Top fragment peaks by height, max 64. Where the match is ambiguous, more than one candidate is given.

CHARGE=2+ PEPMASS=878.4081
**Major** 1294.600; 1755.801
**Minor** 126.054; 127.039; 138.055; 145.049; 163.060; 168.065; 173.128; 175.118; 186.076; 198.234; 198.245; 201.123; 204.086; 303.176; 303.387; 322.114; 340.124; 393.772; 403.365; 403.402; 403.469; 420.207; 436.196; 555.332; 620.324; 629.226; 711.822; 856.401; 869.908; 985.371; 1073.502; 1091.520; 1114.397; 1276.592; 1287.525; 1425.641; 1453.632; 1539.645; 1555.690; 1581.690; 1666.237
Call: SISSSPAQTTTPSGEQR and a sodium ion in place of a proton (+21.982 Da), position not fixed by the fragments
Match confidence: very low, 35%
Competing matches: nothing close
Measured neutral mass: 1754.802 Da
Peak assignments: 173.128 [a2], 175.118 [y1], 201.123 [b2], 303.176 [y2], 1276.592 [y12-18], 1294.600 [y12], 1425.641 [a15], 1453.632 [b15], 1555.690 [y15], 1581.690 [b16], 1755.801 [prec]

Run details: Source organism: Schistosoma mansoni. Recorded for this sample: material: esophageal fragment of adult worm; time: adult, 45 days after mouse infection. The peptides result from digestion with trypsin. MS/MS acquired on Q Exactive HF.